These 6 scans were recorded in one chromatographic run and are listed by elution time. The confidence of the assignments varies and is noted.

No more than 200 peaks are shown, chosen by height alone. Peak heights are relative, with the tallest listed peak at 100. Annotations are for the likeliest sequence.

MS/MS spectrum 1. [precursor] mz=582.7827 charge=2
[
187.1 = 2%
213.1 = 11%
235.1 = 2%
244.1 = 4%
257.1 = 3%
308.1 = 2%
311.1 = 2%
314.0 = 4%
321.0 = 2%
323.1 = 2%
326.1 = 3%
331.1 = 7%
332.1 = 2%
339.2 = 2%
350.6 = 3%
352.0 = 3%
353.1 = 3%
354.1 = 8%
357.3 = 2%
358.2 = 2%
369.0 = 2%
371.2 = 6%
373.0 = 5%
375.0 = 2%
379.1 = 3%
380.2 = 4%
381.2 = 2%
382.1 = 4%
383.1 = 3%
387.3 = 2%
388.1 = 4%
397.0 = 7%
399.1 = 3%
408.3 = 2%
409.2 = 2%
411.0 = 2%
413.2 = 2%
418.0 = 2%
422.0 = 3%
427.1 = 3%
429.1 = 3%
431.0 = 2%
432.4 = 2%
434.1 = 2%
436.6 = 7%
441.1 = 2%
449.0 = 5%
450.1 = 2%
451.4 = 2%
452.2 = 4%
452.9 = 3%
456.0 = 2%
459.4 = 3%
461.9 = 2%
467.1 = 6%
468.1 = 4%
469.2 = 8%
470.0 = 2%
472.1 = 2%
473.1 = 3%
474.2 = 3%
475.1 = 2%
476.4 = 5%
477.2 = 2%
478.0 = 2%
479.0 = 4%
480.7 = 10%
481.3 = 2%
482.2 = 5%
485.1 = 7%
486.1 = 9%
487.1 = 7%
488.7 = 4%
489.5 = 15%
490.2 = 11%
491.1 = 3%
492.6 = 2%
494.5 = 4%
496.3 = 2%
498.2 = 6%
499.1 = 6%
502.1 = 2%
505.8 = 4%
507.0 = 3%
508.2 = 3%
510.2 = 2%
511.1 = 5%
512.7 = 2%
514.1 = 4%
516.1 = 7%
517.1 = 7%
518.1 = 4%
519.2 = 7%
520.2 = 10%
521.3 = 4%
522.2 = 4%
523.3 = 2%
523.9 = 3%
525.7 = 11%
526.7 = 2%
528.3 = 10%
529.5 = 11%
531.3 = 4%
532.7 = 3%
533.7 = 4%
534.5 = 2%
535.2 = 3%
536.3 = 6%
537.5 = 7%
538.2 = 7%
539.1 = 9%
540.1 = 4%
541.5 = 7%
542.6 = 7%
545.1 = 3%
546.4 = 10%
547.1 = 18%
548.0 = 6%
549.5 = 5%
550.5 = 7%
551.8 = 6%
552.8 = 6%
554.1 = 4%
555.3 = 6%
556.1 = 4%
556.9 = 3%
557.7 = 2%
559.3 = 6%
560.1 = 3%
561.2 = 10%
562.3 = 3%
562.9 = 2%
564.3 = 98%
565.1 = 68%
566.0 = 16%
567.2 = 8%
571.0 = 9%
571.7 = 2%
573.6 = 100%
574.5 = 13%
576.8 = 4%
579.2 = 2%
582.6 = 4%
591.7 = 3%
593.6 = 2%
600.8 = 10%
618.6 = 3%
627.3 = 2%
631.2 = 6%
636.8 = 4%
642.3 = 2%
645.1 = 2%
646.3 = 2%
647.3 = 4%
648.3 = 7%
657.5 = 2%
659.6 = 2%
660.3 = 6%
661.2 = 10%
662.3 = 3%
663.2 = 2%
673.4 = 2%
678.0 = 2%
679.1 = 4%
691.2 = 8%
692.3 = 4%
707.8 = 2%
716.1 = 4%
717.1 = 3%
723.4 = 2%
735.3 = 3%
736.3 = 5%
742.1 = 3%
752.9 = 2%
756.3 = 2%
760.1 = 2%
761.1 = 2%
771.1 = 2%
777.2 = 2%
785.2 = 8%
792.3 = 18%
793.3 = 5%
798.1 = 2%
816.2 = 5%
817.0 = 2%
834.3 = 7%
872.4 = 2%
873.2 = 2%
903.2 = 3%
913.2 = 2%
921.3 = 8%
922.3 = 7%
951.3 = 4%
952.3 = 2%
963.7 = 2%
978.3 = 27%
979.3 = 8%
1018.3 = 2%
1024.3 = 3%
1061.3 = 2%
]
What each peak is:
* 331.1 = y3 +SPK
* 691.2 = y7
* 792.3 = y8 +T
* 978.3 = y10 +GE
* 490.2 = y10++
* 187.1 = b2 +SV
* 474.2 = b5 +GET
* 531.3 = b6 +G
* 469.2 = y5-H2O
* 573.6 = p-H2O++
* 692.3 = y7 M+1
* 793.3 = y8 M+1
* 979.3 = y10 M+1
Proposed peptide: SVGETGM(+15.99)VGSPK, firm
Modifications: oxidation on M7
Mass error: +1.4 ppm
From protein: Polyribonucleotide nucleotidyltransferase (pnp, Q8X9M3)
Organism: Escherichia coli
Precursor neutral mass: 1163.551 Da

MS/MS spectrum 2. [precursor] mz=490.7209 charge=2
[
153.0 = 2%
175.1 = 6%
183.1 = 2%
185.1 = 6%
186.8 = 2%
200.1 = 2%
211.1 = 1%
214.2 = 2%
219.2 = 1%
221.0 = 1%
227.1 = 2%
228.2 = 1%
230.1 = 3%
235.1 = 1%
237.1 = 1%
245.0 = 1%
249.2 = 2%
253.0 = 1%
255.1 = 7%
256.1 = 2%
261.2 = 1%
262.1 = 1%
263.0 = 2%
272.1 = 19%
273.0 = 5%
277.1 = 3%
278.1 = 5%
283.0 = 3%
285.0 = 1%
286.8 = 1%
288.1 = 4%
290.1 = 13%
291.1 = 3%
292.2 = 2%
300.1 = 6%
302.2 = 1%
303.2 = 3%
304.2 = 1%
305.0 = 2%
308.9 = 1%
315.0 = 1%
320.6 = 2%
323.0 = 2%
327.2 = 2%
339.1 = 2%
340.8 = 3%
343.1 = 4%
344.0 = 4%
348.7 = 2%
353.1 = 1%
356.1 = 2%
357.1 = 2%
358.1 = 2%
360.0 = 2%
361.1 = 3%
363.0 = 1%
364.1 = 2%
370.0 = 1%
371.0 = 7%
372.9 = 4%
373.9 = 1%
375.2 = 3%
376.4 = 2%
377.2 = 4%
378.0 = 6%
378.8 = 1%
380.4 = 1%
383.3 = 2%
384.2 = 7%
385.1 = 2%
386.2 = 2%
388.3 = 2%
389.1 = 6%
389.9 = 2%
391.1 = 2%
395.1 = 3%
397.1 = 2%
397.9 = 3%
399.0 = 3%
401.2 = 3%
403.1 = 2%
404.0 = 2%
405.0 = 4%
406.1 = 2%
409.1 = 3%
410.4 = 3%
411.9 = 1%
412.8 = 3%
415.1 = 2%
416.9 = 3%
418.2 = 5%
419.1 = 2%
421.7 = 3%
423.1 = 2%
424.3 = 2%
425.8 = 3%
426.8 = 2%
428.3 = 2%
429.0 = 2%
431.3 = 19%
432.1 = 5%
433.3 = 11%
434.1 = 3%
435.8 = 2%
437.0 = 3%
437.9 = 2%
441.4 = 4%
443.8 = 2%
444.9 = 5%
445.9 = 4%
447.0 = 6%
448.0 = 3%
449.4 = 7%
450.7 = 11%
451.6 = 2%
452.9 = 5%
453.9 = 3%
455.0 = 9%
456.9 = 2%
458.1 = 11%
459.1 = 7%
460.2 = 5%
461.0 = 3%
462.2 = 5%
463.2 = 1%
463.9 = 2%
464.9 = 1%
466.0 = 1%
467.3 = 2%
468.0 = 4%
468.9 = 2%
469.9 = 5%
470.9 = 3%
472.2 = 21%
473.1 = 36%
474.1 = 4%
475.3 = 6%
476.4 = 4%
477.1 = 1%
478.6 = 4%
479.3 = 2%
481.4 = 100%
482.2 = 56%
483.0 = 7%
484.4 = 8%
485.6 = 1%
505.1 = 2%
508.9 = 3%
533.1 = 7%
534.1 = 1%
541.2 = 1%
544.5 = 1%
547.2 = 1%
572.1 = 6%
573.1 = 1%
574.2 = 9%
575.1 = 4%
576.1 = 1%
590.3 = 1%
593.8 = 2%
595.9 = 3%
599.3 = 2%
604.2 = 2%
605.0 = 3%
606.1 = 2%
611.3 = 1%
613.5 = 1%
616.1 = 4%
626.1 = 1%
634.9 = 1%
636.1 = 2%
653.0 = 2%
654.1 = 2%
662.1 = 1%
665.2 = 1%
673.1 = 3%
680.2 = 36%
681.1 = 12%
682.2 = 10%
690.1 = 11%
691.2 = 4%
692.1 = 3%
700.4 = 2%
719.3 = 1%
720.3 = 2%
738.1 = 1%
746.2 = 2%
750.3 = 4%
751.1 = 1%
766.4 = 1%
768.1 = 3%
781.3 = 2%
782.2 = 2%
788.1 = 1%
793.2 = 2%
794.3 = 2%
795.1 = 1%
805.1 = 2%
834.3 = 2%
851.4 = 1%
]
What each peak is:
* 175.1 = y1 +R
* 290.1 = y2 +D
* 405.0 = y3 +D
* 533.1 = y4 +Q
* 680.2 = y5 +M(+15.99)
* 793.2 = y6 +I
* 300.1 = b2 +WI
* 690.1 = b5 +M(+15.99)QD
* 272.1 = a2
* 481.4 = p-H2O++
* 534.1 = y4 M+1
* 681.1 = y5 M+1
* 691.2 = b5 M+1
* 794.3 = y6 M+1
Proposed peptide: WIM(+15.99)QDDR as its M+1 isotope, firm
Modifications: oxidation on M3
From protein: Probable endonuclease 4 (nfo, P0A6C2)
Organism: Escherichia coli
Precursor neutral mass: 979.427 Da (M+1 peak)

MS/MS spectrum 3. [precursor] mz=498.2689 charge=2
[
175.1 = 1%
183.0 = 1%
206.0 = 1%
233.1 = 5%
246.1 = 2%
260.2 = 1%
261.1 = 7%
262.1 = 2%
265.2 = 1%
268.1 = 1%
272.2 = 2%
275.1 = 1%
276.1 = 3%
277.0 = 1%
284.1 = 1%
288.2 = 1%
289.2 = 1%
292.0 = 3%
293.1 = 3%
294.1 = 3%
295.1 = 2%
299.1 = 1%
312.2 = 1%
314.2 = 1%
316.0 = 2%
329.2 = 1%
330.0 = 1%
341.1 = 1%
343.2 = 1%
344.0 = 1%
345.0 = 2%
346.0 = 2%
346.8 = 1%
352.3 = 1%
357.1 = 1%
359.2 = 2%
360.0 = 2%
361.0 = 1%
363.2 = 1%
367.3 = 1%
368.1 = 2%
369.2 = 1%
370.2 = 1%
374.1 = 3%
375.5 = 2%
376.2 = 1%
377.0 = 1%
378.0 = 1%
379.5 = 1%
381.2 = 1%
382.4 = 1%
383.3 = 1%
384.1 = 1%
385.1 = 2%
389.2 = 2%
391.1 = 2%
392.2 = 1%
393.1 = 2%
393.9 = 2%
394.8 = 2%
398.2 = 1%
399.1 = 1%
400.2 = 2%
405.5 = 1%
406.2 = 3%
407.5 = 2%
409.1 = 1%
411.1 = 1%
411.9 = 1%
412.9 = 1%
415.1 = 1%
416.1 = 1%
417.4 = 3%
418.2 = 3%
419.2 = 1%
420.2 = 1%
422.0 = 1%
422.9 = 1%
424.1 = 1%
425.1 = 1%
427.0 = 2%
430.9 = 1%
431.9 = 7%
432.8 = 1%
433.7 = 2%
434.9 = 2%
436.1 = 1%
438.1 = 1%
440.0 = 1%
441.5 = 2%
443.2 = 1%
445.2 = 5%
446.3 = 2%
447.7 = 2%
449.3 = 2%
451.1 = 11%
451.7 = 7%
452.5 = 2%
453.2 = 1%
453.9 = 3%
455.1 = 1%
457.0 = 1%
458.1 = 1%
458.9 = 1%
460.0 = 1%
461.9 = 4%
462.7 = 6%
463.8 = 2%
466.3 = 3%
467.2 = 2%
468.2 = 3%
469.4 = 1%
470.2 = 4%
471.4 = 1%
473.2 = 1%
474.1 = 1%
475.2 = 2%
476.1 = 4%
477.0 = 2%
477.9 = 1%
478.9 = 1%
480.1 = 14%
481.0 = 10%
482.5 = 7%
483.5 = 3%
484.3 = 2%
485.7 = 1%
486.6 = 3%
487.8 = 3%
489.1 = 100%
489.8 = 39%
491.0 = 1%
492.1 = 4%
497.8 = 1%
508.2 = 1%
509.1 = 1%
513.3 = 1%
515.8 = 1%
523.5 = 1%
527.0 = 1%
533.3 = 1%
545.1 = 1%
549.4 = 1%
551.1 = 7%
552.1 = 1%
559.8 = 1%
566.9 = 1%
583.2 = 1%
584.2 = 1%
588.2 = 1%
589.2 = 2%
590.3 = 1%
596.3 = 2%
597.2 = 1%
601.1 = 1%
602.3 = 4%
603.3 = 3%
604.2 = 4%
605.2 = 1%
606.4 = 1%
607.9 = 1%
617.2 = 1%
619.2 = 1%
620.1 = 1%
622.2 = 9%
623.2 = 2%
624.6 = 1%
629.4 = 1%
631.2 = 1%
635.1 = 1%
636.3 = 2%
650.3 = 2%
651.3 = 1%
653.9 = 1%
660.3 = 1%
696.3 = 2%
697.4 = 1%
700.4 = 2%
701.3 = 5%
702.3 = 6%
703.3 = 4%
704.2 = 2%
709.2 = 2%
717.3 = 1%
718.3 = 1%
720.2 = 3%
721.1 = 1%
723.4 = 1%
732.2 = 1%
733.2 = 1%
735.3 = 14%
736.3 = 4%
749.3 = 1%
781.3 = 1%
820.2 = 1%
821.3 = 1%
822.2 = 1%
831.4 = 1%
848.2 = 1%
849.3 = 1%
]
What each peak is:
* 276.1 = y2 +TR
* 551.1 = y4 +GW(+31.99)
* 622.2 = y5 +A
* 735.3 = y6 +I
* 261.1 = b2 +LF
* 374.1 = b3 +I
* 445.2 = b4 +A
* 720.2 = b6 +GW(+31.99)
* 476.1 = y3-H2O
* 604.2 = y5-H2O
* 702.3 = b6-H2O
* 233.1 = a2
* 489.1 = p-H2O++
* 552.1 = y4 M+1
* 605.2 = y5-H2O M+1
* 623.2 = y5 M+1
* 721.1 = b6 M+1
* 736.3 = y6 M+1
Proposed peptide: LFIAGW(+31.99)TR, good
Modifications: dioxidation on W6
Mass error: -0.4 ppm
From protein: Dipeptidyl carboxypeptidase (dcp, P24171)
Organism: Escherichia coli
Precursor neutral mass: 994.523 Da

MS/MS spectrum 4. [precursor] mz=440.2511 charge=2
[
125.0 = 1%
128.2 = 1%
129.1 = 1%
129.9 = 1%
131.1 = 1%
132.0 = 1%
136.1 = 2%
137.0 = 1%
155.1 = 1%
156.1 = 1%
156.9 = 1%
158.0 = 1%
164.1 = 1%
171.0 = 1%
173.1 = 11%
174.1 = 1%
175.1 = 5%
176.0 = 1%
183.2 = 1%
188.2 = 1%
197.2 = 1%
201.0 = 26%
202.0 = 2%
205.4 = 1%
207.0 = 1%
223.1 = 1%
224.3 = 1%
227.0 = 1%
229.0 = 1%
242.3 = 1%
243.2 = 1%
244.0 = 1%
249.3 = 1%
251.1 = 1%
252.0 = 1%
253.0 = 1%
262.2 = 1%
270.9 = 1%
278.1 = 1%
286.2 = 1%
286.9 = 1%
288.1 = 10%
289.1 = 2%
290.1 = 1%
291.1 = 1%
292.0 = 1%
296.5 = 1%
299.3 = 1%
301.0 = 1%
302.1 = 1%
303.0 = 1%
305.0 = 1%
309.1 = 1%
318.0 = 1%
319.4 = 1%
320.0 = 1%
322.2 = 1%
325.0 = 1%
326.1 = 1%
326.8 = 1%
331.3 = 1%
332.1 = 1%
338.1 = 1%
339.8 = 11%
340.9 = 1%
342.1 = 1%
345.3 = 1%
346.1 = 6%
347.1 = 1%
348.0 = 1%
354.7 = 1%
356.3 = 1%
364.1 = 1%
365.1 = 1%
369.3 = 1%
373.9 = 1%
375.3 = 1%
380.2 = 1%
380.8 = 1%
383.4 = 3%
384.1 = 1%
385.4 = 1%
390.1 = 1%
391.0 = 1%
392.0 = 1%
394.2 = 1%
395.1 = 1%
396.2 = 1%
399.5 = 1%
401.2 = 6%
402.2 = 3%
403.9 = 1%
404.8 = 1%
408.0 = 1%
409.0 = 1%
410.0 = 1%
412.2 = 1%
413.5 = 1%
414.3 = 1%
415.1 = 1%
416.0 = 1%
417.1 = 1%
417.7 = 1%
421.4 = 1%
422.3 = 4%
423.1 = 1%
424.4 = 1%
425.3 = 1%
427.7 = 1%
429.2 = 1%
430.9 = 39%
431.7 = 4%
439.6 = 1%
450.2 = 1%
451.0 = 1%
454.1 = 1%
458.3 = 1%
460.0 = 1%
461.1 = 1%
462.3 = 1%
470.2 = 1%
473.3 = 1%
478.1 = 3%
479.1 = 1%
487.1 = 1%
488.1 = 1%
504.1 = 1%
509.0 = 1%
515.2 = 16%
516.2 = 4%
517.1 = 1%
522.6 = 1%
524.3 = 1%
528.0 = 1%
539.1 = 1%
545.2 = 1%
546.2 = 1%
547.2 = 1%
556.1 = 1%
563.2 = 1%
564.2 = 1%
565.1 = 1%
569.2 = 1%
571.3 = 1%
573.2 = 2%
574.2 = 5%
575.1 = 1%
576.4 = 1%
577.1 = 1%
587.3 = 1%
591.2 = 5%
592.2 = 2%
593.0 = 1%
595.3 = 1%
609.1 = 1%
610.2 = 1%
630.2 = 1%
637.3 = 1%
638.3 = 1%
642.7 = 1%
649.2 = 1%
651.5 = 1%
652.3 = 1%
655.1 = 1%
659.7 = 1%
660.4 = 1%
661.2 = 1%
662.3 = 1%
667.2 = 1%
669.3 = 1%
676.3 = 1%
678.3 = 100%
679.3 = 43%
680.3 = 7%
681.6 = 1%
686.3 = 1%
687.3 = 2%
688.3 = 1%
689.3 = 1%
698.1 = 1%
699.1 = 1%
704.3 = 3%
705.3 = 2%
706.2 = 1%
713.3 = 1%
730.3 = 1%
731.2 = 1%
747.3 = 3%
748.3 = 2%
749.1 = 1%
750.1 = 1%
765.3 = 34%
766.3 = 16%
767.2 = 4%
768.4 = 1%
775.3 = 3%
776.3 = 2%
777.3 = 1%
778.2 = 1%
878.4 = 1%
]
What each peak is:
* 175.1 = y1 +R
* 288.1 = y2 +L
* 401.2 = y3 +L
* 679.3 = y5 +YN(+0.98)
* 201.0 = b2 +IS
* 705.3 = b6
* 346.1 = b3-H2O
* 574.2 = b5-H2O
* 687.3 = b6-H2O
* 173.1 = a2
* 430.9 = p-H2O++
* 136.1 = immonium Y
* 575.1 = b5-H2O M+1
* 680.3 = y5 M+1
* 688.3 = b6-H2O M+1
* 706.2 = b6 M+1
Proposed peptide: ISYN(+0.98)LLR, fair; ISYNLLR as its M+1 isotope, speculative
The 1 Da shift has two readings: isotope or deamidation.
From protein: NADP-dependent malic enzyme (maeB, P76558)
Organism: Escherichia coli
Precursor neutral mass: 878.488 Da

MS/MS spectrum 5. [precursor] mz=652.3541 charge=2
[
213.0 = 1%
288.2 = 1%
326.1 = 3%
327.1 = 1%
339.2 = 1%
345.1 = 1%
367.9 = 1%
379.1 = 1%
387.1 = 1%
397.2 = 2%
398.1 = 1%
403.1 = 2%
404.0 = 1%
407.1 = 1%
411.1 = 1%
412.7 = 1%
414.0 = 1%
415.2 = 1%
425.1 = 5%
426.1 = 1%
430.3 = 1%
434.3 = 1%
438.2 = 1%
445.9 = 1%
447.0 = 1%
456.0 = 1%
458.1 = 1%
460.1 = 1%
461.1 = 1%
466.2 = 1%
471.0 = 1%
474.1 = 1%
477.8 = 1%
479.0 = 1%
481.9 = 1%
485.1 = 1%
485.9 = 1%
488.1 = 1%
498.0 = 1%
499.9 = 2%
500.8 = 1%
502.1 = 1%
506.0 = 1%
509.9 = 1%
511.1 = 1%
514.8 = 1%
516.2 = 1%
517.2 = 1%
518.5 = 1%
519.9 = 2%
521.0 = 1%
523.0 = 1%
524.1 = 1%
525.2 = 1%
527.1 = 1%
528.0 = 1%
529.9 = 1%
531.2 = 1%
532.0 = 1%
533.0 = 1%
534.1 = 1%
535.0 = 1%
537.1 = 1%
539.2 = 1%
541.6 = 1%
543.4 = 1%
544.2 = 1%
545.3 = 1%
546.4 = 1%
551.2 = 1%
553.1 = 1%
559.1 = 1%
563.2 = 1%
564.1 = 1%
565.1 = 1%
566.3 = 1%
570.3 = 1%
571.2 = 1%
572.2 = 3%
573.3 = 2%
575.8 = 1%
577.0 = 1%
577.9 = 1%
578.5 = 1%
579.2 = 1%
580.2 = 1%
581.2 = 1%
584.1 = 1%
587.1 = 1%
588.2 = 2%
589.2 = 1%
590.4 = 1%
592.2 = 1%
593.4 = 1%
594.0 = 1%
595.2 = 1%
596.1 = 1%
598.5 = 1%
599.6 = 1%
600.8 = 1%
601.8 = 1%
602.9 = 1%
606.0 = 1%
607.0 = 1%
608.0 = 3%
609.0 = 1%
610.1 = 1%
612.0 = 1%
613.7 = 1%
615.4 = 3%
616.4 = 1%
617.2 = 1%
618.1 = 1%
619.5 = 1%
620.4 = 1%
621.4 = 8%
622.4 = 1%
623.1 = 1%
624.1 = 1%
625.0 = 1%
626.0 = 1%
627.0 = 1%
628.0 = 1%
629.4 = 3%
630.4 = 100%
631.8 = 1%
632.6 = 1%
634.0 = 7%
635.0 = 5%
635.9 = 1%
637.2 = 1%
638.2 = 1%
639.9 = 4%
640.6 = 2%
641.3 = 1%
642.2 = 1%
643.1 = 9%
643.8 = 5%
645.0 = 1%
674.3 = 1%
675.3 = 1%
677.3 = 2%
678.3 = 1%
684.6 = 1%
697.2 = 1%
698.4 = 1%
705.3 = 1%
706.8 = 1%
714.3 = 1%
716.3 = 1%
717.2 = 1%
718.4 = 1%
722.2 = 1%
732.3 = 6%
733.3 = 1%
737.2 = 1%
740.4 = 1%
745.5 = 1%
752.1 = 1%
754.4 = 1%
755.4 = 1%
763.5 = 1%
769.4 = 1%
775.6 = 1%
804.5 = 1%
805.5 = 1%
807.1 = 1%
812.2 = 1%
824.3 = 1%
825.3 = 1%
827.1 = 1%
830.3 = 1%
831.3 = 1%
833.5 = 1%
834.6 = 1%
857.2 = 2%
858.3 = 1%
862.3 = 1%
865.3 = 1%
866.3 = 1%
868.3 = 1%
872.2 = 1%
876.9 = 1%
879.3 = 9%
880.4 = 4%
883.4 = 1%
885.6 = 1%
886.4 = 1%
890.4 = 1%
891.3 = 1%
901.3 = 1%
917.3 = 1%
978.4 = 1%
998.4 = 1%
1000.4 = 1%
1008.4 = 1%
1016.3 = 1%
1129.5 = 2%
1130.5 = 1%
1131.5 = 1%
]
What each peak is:
* 732.3 = y7
* 879.3 = y8 +F
* 326.1 = b3 +(+26.02)-ADL
* 425.1 = b4 +V
* 572.2 = b5 +F
* 643.1 = p-H2O++
* 426.1 = b4 M+1
* 733.3 = y7 M+1
* 880.4 = y8 M+1
Proposed peptide: (+26.02)-ADLVFGSNSVLR, good
Modifications: an acetaldehyde adduct on the N-terminus
Mass error: +0.3 ppm
From protein: Catalase-peroxidase 1 (katG1, Q7A978)
Organism: Escherichia coli
Precursor neutral mass: 1302.694 Da

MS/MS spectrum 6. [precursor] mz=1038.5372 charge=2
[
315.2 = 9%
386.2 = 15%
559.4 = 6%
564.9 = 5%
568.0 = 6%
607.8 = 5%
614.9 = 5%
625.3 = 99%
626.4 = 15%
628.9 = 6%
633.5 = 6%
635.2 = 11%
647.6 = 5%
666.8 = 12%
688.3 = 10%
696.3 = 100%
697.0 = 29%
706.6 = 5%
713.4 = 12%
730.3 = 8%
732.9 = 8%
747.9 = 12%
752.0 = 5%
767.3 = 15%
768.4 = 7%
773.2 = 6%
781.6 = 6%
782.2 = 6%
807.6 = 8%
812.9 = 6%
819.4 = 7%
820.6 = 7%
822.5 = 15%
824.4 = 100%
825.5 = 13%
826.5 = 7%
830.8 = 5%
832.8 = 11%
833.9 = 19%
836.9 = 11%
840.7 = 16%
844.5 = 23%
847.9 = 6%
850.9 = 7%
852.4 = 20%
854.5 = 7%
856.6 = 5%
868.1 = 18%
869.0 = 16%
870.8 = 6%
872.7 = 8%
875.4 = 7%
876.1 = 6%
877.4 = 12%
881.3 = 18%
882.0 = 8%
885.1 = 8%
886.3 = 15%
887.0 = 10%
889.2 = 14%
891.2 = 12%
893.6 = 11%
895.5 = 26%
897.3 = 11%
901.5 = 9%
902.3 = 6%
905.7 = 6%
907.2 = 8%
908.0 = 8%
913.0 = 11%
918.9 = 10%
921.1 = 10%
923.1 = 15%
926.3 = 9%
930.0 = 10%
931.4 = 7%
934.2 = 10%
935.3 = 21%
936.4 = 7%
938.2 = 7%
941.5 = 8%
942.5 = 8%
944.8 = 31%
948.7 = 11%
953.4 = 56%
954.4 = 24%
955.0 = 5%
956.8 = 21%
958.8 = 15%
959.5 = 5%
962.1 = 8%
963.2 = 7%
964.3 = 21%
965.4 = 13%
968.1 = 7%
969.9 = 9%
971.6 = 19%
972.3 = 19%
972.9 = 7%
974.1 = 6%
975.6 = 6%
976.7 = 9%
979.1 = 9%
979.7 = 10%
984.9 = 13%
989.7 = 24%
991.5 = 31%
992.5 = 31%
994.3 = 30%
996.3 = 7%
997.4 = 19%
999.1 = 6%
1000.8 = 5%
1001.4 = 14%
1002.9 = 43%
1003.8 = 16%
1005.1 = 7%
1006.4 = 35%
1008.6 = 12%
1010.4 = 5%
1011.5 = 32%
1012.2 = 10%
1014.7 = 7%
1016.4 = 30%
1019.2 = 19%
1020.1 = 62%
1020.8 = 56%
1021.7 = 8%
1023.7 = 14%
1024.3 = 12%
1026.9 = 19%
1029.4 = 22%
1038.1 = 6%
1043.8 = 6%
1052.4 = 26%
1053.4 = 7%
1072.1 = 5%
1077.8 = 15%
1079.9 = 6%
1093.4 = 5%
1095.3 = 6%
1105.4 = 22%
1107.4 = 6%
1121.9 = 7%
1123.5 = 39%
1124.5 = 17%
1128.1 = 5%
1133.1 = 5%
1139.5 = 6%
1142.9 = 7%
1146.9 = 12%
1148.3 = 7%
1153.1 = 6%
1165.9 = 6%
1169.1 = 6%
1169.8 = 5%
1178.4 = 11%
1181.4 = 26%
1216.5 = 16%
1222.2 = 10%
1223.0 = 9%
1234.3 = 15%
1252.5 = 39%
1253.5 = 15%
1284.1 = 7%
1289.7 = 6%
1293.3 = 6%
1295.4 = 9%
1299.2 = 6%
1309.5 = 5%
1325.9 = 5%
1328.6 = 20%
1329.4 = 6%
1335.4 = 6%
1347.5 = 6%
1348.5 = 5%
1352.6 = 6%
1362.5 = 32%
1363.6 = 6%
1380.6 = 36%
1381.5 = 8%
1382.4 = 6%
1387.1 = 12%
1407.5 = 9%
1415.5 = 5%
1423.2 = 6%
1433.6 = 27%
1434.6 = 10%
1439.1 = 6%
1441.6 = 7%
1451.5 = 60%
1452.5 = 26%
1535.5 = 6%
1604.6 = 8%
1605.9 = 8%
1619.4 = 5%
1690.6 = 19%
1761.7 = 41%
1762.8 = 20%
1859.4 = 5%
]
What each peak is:
* 315.2 = y3 +PAK
* 386.2 = y4 +A
* 625.3 = y7 +PAA
* 696.3 = y8 +A
* 767.3 = y9 +A
* 824.4 = y10 +G
* 953.4 = y11 +E
* 1052.4 = y12 +V
* 1181.4 = y13 +E
* 1328.6 = y14 +F
* 1441.6 = y15 +I
* 1604.6 = y16 +M(+31.99)
* 635.2 = b6
* 1024.3 = b9 +IFE
* 1123.5 = b10 +V
* 1252.5 = b11 +E
* 1309.5 = b12 +G
* 1380.6 = b13 +A
* 1451.5 = b14 +A
* 1690.6 = b17 +PAA
* 1761.7 = b18 +A
* 935.3 = y11-H2O
* 730.3 = b7-H2O
* 877.4 = b8-H2O
* 1006.4 = b9-H2O
* 1105.4 = b10-H2O
* 1362.5 = b13-H2O
* 1433.6 = b14-H2O
* 996.3 = a9
* 1029.4 = p-H2O++
* 626.4 = y7 M+1
* 768.4 = y9 M+1
* 825.5 = y10 M+1
* 954.4 = y11 M+1
* 1053.4 = y12 M+1
* 1124.5 = b10 M+1
* 1253.5 = b11 M+1
* 1363.6 = b13-H2O M+1
* 1381.5 = b13 M+1
* 1434.6 = b14-H2O M+1
* 1452.5 = b14 M+1
* 1762.8 = b18 M+1
Proposed peptide: TGSLIM(+31.99)IFEVEGAAPAAAPAK, good
Modifications: dioxidation on M6
Mass error: -0.5 ppm
From protein: Dihydrolipoyllysine-residue acetyltransferase component of pyruvate dehydrogenase complex (aceF, P06959)
Organism: Escherichia coli
Precursor neutral mass: 2075.060 Da

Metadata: The material is from Escherichia coli. Recorded for this sample: method: C18 nanoLC, Orbitrap Fusion Lumos, positive mode, DDA CID. The digesting enzyme was trypsin. Fragment ions were generated by CID. Expect fragment mass errors of up to 0.5 m/z.